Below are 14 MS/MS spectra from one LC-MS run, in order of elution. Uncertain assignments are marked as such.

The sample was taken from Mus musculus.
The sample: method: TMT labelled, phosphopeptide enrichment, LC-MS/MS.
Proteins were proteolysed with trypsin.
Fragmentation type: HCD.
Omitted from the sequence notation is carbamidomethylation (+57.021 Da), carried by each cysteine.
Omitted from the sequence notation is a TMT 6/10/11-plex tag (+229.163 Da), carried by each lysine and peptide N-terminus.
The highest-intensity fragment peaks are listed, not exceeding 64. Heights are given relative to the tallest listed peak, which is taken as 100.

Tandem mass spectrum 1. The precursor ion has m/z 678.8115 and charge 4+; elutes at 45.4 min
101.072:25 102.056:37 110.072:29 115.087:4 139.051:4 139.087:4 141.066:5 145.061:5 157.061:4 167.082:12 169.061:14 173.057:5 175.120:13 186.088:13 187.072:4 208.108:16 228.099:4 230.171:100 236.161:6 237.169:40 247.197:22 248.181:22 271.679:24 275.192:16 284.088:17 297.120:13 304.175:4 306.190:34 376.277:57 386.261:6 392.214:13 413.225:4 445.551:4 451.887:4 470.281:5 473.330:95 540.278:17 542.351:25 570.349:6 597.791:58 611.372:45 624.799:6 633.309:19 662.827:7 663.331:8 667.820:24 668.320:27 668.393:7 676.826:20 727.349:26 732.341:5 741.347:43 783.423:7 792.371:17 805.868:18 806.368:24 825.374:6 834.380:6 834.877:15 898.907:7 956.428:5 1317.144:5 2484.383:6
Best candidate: no peptide assigned

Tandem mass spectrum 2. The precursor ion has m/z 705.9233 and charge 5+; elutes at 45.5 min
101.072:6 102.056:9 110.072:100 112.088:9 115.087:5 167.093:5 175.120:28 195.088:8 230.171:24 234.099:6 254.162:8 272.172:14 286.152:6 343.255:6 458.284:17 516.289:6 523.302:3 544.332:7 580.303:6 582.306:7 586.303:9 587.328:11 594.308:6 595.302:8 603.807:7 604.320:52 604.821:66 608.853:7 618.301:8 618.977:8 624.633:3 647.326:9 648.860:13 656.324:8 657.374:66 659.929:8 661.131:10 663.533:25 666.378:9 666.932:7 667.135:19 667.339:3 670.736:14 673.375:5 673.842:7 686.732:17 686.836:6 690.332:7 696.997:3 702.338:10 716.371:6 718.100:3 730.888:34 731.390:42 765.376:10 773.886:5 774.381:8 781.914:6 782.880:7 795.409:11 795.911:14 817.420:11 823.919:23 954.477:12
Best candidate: IDASKNEEDEGHS[Phospho]NSS[Phospho]PRHTEAAAAQR (weak, 55%); alternatively IDASKNEEDEGHSNS[Phospho]S[Phospho]PRHTEAAAAQR (weak, 40%)
Source protein: Heterogeneous nuclear ribonucleoprotein D0 (Hnrnpd, Q60668)
Location: 68-94
Taxon: Mus musculus
What each peak is (top candidate):
mz,ion
175.120,y1 +R
516.289,y5
587.328,y6 +A
716.371,y7 +E
817.420,y8 +T
954.477,y9 +H
604.320,y11 2+ +PR
343.255,b1 +I
458.284,b2 +D
544.332,b6 2+
608.853,b7 2+ +E
673.375,b8 2+ +E
730.888,b9 2+ +D
795.409,b10 2+ +E
823.919,b11 2+ +G
595.302,b12 3+ +H
286.152,y2-NH3
101.072,immonium Q
102.056,immonium E
110.072,immonium H
112.088,immonium R-NH3
230.171,cleaved tag
604.821,y11 2+ isotope
731.390,b9 2+ isotope
795.911,b10 2+ isotope

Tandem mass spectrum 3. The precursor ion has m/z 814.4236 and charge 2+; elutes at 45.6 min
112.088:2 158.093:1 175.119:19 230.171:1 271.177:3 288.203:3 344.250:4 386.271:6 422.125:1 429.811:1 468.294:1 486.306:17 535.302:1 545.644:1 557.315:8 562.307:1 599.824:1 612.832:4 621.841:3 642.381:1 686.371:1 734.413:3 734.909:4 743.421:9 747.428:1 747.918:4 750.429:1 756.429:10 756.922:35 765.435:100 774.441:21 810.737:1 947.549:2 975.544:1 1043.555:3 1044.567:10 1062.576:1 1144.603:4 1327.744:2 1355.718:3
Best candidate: RTATSASAS[Phospho]PTLR (strong, 95%)
Calculated mass: 1626.8293 Da
Source protein: Auxilin (Dnajc6, Q80TZ3)
Location: 587-599
Taxon: Mus musculus
What each peak is:
mz,ion
175.119,y1 +R
288.203,y2 +L
486.306,y4 +PT
386.271,b1 +R
975.544,b8
158.093,y1-NH3
271.177,y2-NH3
468.294,y4-H2O
1043.555,y11-H3PO4
1144.603,y12-H3PO4
642.381,b4-NH3
1044.567,b9-H3PO4
621.841,b11-H3PO4 2+
947.549,a8
765.435,p-H3PO4 2+
112.088,immonium R-NH3
230.171,cleaved tag

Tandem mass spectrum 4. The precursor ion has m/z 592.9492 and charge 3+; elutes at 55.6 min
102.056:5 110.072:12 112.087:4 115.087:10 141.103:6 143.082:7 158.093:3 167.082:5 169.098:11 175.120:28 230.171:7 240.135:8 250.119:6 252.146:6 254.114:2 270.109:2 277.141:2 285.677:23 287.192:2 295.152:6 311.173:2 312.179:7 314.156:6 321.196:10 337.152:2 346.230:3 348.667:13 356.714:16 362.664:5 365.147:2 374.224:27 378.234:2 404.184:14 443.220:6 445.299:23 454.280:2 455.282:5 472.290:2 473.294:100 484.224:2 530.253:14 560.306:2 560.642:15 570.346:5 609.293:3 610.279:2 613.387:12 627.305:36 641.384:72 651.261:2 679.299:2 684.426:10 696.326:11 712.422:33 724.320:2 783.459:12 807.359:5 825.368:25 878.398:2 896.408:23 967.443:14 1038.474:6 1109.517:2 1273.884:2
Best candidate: GSVPAAAAES[Phospho]PSMHR (very strong, 99%)
Calculated mass: 1775.8229 Da
Source protein: Protein piccolo (Pclo, Q9QYX7)
Location: 66-80
Taxon: Mus musculus
What each peak is:
mz,ion
175.120,y1 +R
312.179,y2 +H
443.220,y3 +M
530.253,y4 +S
627.305,y5 +P
314.156,y5 2+
287.192,b1 +G
374.224,b2 +S
473.294,b3 +V
570.346,b4 +P
641.384,b5 +A
712.422,b6 +A
783.459,b7 +A
158.093,y1-NH3
295.152,y2-NH3
609.293,y5-H2O
610.279,y5-NH3
696.326,y6-H3PO4
348.667,y6-H3PO4 2+
825.368,y7-H3PO4
896.408,y8-H3PO4
967.443,y9-H3PO4
484.224,y9-H3PO4 2+
1038.474,y10-H3PO4
1109.517,y11-H3PO4
455.282,b3-H2O
346.230,a2
445.299,a3
613.387,a5
684.426,a6
115.087,int(AA-CO)
141.103,int(PA-CO)
143.082,int(AA)
169.098,int(PA)
240.135,int(PAA)
311.173,int(PAAA)
102.056,immonium E
110.072,immonium H
112.087,immonium R-NH3
230.171,cleaved tag

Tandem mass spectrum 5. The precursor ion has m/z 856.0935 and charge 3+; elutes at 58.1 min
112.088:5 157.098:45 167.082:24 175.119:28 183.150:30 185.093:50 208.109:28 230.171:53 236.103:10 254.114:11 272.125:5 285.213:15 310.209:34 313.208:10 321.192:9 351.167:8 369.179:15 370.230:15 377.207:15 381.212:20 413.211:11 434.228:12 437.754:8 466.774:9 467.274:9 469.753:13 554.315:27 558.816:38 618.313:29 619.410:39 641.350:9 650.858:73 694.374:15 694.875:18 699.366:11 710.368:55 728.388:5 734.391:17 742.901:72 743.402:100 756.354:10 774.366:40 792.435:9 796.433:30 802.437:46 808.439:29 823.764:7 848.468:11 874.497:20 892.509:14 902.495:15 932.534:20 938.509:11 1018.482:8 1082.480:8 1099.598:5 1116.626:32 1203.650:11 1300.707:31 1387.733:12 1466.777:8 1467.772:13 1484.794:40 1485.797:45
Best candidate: M[Oxidation]GPSSS[Phospho]PIPSPSPSPTDSKR (weak, 60%); alternatively M[Oxidation]GPSS[Phospho]SPIPSPSPSPTDSKR (very weak, 35%)
Source protein: Protein kinase C gamma type (Prkcg, P63318)
Location: 317-336
Taxon: Mus musculus
What each peak is (top candidate):
mz,ion
175.119,y1 +R
619.410,y3 +SK
310.209,y3 2+
932.534,y6 +PTD
466.774,y6 2+
1116.626,y8 +PS
558.816,y8 2+
1203.650,y9 +S
1300.707,y10 +P
650.858,y10 2+
1387.733,y11 +S
694.374,y11 2+
1484.794,y12 +P
742.901,y12 2+
377.207,b1 +M[Oxidation]
434.228,b2 +G
618.313,b4 +PS
1082.480,b8
1099.598,y8-NH3
1466.777,y12-H2O
1467.772,y12-NH3
734.391,y12-NH3 2+
370.230,b2-CH4SO
554.315,b4-CH4SO
641.350,b5-CH4SO
774.366,b6-H3PO4
1018.482,b8-CH4SO
157.098,int(PS-CO)
167.082,int(PS-H2O)
185.093,int(PS)
254.114,int(PSS-H2O)
272.125,int(PSS)
369.179,int(PSPS)
112.088,immonium R-NH3
230.171,cleaved tag
467.274,y6 2+ isotope
694.875,y11 2+ isotope
743.402,y12 2+ isotope
1485.797,y12 isotope

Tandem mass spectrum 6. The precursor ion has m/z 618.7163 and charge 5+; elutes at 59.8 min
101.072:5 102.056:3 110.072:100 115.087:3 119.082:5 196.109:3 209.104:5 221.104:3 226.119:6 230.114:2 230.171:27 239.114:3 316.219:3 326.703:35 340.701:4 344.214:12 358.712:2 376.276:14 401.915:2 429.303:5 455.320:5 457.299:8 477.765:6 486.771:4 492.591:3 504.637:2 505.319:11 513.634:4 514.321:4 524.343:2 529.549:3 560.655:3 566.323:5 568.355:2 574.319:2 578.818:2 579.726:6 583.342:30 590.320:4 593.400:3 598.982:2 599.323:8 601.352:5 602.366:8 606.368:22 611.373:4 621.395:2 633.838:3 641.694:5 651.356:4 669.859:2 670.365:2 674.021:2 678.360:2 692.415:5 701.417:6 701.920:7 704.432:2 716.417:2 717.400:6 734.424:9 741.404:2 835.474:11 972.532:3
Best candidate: NLGSPPKS[Phospho]PTHAS[Phospho]PQHTQTEK (moderate, 70%); alternatively NLGS[Phospho]PPKSPTHAS[Phospho]PQHTQTEK (very weak, 15%); alternatively NLGS[Phospho]PPKS[Phospho]PTHASPQHTQTEK (very weak, 5%)
Source protein: Bridge-like lipid transfer protein family member 3B (Bltp3b, A2RSJ4)
Location: 411-431
Taxon: Mus musculus
What each peak is (top candidate):
mz,ion
376.276,y1 +K
505.319,y2 +E
606.368,y3 +T
734.424,y4 +Q
835.474,y5 +T
972.532,y6 +H
486.771,y6 2+
599.323,y8 2+ +PQ
344.214,b1 +N
457.299,b2 +L
514.321,b3 +G
601.352,b4 +S
716.417,y4-H2O
717.400,y4-NH3
358.712,y4-H2O 2+
477.765,y6-H2O 2+
590.320,y8-H2O 2+
633.838,y9-H3PO4 2+
583.342,b4-H2O
611.373,b8-H3PO4 2+
651.356,b8-H2O 2+
316.219,a1
429.303,a2
209.104,int(HA)
221.104,int(TH-H2O)
226.119,int(PQ)
230.114,int(TQ)
239.114,int(TH)
455.320,int(PK)
101.072,immonium Q
102.056,immonium E
110.072,immonium H
230.171,cleaved tag

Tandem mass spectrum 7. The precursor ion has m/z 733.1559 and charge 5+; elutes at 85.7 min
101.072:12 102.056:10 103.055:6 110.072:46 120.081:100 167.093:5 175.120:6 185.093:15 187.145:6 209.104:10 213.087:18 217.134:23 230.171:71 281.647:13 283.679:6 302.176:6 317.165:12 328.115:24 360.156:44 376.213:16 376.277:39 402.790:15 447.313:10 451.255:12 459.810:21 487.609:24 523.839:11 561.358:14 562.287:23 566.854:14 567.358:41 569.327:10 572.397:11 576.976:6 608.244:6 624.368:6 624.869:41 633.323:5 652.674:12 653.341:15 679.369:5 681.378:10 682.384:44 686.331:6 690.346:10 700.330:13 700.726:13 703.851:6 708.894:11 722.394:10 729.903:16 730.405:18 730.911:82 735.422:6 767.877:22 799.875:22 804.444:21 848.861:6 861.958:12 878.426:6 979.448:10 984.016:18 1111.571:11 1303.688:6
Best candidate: M[Oxidation]GQAGSTIS[Phospho]NSHAQPFDFPDDSQNAKK (weak, 40%); alternatively M[Oxidation]GQAGSTISNS[Phospho]HAQPFDFPDDSQNAKK (very weak, 35%); alternatively M[Oxidation]GQAGS[Phospho]TISNSHAQPFDFPDDSQNAKK (very weak, 15%); alternatively M[Oxidation]GQAGST[Phospho]ISNSHAQPFDFPDDSQNAKK (very weak, 5%)
Source protein: Gap junction alpha-1 protein (Gja1, P23242)
Location: 320-346
Taxon: Mus musculus
What each peak is (top candidate):
mz,ion
376.277,y1 +K
402.790,y3 2+ +AK
459.810,y4 2+ +N
523.839,y5 2+ +Q
567.358,y6 2+ +S
624.869,y7 2+ +D
682.384,y8 2+ +D
730.911,y9 2+ +P
487.609,y9 3+
804.444,y10 2+ +F
861.958,y11 2+ +D
984.016,y13 2+ +PF
562.287,b3 +M[Oxidation]GQ
633.323,b4 +A
690.346,b5 +G
878.426,b7 +ST
722.394,y9-NH3 2+
569.327,b4-CH4SO
185.093,int(PD-CO)
209.104,int(HA)
213.087,int(PD)
328.115,int(PDD)
360.156,int(PFD)
101.072,immonium Q
110.072,immonium H
120.081,immonium F
230.171,cleaved tag

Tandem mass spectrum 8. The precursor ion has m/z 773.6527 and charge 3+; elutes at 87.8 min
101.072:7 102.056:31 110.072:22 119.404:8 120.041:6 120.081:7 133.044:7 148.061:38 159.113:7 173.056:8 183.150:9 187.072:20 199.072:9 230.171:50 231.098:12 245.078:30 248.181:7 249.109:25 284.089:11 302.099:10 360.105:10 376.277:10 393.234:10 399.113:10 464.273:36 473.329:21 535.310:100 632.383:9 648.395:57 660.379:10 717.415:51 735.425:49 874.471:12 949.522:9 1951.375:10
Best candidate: YAALSVDGEDEDEGDDCTE (strong, 90%)
Calculated mass: 2317.9219 Da
Source protein: Eukaryotic translation initiation factor 4B (Eif4b, Q8BGD9)
Location: 593-611
Taxon: Mus musculus
What each peak is:
mz,ion
148.061,y1 +E
249.109,y2 +T
393.234,b1 +Y
464.273,b2 +A
535.310,b3 +A
648.395,b4 +L
735.425,b5 +S
949.522,b7 +VD
231.098,y2-H2O
717.415,b5-H2O
173.056,int(DG)
187.072,int(GE)
245.078,int(ED)
284.089,int(DGE-H2O)
302.099,int(DGE)
360.105,int(DED)
102.056,immonium E
133.044,immonium C(cam)
230.171,cleaved tag

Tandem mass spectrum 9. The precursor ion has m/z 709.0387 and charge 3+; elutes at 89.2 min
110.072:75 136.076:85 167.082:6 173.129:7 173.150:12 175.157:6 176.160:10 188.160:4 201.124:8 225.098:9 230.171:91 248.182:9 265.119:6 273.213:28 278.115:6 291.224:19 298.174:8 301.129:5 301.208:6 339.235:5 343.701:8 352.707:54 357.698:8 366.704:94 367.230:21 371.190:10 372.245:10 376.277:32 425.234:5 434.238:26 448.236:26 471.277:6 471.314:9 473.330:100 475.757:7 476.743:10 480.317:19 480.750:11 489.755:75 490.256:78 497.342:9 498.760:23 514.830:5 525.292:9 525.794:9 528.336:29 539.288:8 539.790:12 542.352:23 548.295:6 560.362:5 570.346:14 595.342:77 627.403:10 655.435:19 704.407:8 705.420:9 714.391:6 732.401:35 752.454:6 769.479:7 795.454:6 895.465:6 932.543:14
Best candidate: HLDHYTVYNLS[Phospho]PK (very strong, 99%)
Calculated mass: 2124.0811 Da
Source protein: Auxilin (Dnajc6, Q80TZ3)
Location: 127-139
Taxon: Mus musculus
What each peak is:
mz,ion
376.277,y1 +K
473.330,y2 +P
367.230,b1 +H
480.317,b2 +L
595.342,b3 +D
298.174,b3 2+
732.401,b4 +H
366.704,b4 2+
895.465,b5 +Y
448.236,b5 2+
498.760,b6 2+ +T
548.295,b7 2+ +V
542.352,y3-H3PO4
655.435,y4-H3PO4
769.479,y5-H3PO4
932.543,y6-H3PO4
714.391,b4-H2O
357.698,b4-H2O 2+
489.755,b6-H2O 2+
539.288,b7-H2O 2+
339.235,a1
704.407,a4
173.129,int(TV-CO)
201.124,int(TV)
265.119,int(YT)
278.115,int(YN)
301.129,int(HY)
110.072,immonium H
136.076,immonium Y
230.171,cleaved tag
490.256,b6-H2O 2+ isotope

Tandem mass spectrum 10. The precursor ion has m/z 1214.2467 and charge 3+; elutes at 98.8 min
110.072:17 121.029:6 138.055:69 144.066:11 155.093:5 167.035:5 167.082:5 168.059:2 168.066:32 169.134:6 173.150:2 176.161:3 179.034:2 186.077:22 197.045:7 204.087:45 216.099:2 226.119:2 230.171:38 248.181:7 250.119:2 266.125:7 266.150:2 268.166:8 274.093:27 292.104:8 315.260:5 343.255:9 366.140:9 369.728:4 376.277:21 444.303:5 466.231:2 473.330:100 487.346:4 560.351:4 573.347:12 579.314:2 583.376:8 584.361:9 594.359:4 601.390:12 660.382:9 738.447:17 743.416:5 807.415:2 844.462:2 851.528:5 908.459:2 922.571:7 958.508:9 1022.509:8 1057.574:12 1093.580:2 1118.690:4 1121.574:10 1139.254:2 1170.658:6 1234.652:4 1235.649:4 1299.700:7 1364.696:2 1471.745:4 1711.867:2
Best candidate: LTESM[Oxidation]TNVLEGDSM[Oxidation]DQDVES[Phospho]PVAIHQPK (very strong, 98%)
Calculated mass: 3639.7091 Da
Source protein: G protein-activated inward rectifier potassium channel 2 (Kcnj6, P48542)
Location: 6-33
Taxon: Mus musculus
What each peak is:
mz,ion
376.277,y1 +K
473.330,y2 +P
601.390,y3 +Q
738.447,y4 +H
369.728,y4 2+
851.528,y5 +I
922.571,y6 +A
1118.690,y8 +PV
343.255,b1 +L
444.303,b2 +T
573.347,b3 +E
660.382,b4 +S
807.415,b5 +M[Oxidation]
908.459,b6 +T
1022.509,b7 +N
1121.574,b8 +V
1234.652,b9 +L
583.376,y3-H2O
584.361,y3-NH3
594.359,y9-H3PO4 2+
743.416,b5-CH4SO
844.462,b6-CH4SO
958.508,b7-CH4SO
1057.574,b8-CH4SO
1170.658,b9-CH4SO
1299.700,b10-CH4SO
1471.745,b12-CH4SO
315.260,a1
1093.580,a8
268.166,int(PVA)
110.072,immonium H
230.171,cleaved tag
1235.649,b9 isotope

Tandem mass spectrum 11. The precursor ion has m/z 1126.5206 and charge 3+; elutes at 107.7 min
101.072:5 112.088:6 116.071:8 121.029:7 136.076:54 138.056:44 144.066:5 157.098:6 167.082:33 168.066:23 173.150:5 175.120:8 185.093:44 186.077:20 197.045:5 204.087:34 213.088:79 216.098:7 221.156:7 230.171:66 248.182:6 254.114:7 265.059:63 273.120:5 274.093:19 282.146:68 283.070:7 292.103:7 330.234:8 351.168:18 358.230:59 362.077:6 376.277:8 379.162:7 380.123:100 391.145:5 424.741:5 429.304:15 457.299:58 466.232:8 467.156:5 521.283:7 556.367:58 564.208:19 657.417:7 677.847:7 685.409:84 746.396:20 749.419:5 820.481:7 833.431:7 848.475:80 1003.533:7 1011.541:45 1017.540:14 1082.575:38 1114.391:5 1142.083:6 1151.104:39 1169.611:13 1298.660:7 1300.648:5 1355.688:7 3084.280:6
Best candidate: QVVEYYASQGISPGAPRPSTPAM[Oxidation]T[Phospho]PSPS[Phospho]P (weak, 40%); alternatively QVVEYYASQGISPGAPRPST[Phospho]PAM[Oxidation]TPSPS[Phospho]P (very weak, 20%); alternatively QVVEYYASQGIS[Phospho]PGAPRPSTPAM[Oxidation]TPSPS[Phospho]P (very weak, 15%); alternatively QVVEYYASQGISPGAPRPS[Phospho]TPAM[Oxidation]TPSPS[Phospho]P (very weak, 5%)
Source protein: Copine-6 (Cpne6, Q9Z140)
Location: 529-557
Taxon: Mus musculus
What each peak is (top candidate):
mz,ion
116.071,y1 +P
283.070,y2 +S[Phospho]
380.123,y3 +P
467.156,y4 +S
564.208,y5 +P
358.230,b1 +Q
457.299,b2 +V
556.367,b3 +V
685.409,b4 +E
848.475,b5 +Y
1011.541,b6 +Y
1082.575,b7 +A
1169.611,b8 +S
185.093,y2-H3PO4
265.059,y2-H2O
282.146,y3-H3PO4
466.232,y5-H3PO4
330.234,a1
429.304,a2
657.417,a4
820.481,a5
216.098,int(SQ)
273.120,int(SQG)
101.072,immonium Q
112.088,immonium R-NH3
136.076,immonium Y
230.171,cleaved tag

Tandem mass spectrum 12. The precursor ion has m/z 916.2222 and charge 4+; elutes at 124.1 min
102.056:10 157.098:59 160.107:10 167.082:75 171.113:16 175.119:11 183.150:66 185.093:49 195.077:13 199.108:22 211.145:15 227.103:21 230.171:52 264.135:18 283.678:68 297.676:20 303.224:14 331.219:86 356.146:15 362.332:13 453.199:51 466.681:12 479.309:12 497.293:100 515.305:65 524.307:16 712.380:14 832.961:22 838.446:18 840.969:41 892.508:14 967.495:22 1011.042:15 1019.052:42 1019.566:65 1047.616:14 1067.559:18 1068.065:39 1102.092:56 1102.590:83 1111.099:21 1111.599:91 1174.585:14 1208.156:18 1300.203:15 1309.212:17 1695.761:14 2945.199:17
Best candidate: TPSPPEEPS[Phospho]PLPSPTASPNHTLAPASPAPVRPR (weak, 45%); alternatively TPSPPEEPSPLPS[Phospho]PTASPNHTLAPASPAPVRPR (weak, 40%)
What each peak is (top candidate):
mz,ion
175.119,y1 +R
1047.616,y10
524.307,y10 2+
840.969,y16 2+
1019.052,y20 2+
1111.099,y22 2+ +PS
331.219,b1 +T
515.305,b3 +PS
838.446,b6 +PPE
967.495,b7 +E
1102.092,y22-H2O 2+
1102.590,y22-NH3 2+
497.293,b3-H2O
303.224,a1
356.146,int(PEE)
453.199,int(PPEE)
102.056,immonium E
230.171,cleaved tag

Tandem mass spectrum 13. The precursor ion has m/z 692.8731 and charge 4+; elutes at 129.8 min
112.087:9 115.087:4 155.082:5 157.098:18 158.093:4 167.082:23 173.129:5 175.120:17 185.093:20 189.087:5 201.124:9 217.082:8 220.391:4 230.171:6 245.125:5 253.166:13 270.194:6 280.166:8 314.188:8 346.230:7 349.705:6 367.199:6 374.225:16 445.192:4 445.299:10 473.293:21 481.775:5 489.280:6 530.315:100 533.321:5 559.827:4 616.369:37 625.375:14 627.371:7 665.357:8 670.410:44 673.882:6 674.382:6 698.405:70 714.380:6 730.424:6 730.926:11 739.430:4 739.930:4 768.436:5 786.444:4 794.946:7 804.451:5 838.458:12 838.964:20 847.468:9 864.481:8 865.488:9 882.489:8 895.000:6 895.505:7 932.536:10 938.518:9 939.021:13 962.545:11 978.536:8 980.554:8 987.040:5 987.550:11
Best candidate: GSVGPAPSLSELDLRPPS[Phospho]PINLSR (very strong, 98%)
Calculated mass: 2767.4472 Da
Source protein: Proline-rich transmembrane protein 3 (Prrt3, Q6PE13)
Location: 782-805
Taxon: Mus musculus
What each peak is:
mz,ion
175.120,y1 +R
489.280,y4 +NLS
665.357,y11 2+
374.225,b2 +GS
473.293,b3 +V
530.315,b4 +G
627.371,b5 +P
698.405,b6 +A
882.489,b8 +PS
158.093,y1-NH3
245.125,y2-NH3
768.436,y7-H3PO4
865.488,y8-H3PO4
962.545,y9-H3PO4
481.775,y9-H3PO4 2+
559.827,y10-H3PO4 2+
616.369,y11-H3PO4 2+
673.882,y12-H3PO4 2+
730.424,y13-H3PO4 2+
794.946,y14-H3PO4 2+
838.458,y15-H3PO4 2+
938.518,y17-H3PO4 2+
987.040,y18-H3PO4 2+
864.481,b8-H2O
346.230,a2
445.299,a3
670.410,a6
155.082,int(GP)
157.098,int(VG)
167.082,int(PS-H2O)
173.129,int(SL-CO)
185.093,int(PS)
189.087,int(SE-CO)
201.124,int(SL)
217.082,int(SE)
270.194,int(LR)
445.192,int(SELD)
112.087,immonium R-NH3
230.171,cleaved tag
674.382,y12-H3PO4 2+ isotope
838.964,y15-H3PO4 2+ isotope
939.021,y17-H3PO4 2+ isotope
987.550,y18-H3PO4 2+ isotope

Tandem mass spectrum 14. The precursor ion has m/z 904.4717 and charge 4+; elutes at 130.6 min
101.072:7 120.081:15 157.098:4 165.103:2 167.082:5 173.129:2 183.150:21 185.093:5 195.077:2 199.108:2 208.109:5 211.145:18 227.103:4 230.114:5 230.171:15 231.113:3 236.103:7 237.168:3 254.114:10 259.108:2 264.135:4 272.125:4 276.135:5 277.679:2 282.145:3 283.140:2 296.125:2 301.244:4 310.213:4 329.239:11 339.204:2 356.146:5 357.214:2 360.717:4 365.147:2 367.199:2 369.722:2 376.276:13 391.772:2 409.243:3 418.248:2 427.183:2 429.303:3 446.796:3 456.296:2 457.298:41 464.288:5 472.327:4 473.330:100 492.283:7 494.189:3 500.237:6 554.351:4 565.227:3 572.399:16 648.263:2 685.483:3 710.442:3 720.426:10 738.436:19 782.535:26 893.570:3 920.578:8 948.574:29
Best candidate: VQPPSPLPSSIDSNSS[Phospho]PEEATQFQPIVPK (weak, 40%); alternatively VQPPSPLPS[Phospho]SIDSNSSPEEATQFQPIVPK (very weak, 15%); alternatively VQPPSPLPSS[Phospho]IDSNSSPEEATQFQPIVPK (very weak, 10%); alternatively VQPPSPLPSSIDSNS[Phospho]SPEEATQFQPIVPK (very weak, 10%)
What each peak is (top candidate):
mz,ion
376.276,y1 +K
473.330,y2 +P
237.168,y2 2+
572.399,y3 +V
685.483,y4 +I
782.535,y5 +P
391.772,y5 2+
329.239,b1 +V
457.298,b2 +Q
554.351,b3 +P
738.436,b5 +PS
948.574,b7 +PL
893.570,y6-NH3
720.426,b5-H2O
301.244,a1
429.303,a2
710.442,a5
920.578,a7
157.098,int(PS-CO)
167.082,int(PS-H2O)
183.150,int(PL-CO)
185.093,int(PS)
199.108,int(PE-CO)
211.145,int(PL)
227.103,int(PE)
230.114,int(TQ)
254.114,int(PSS-H2O)
264.135,int(PPS-H2O)
272.125,int(PSS)
276.135,int(QF)
282.145,int(PPS)
310.213,int(PIV)
339.204,int(QPI)
356.146,int(PEE)
427.183,int(PEEA)
492.283,int(PPSPL)
500.237,int(PSSID)
101.072,immonium Q
120.081,immonium F
230.171,cleaved tag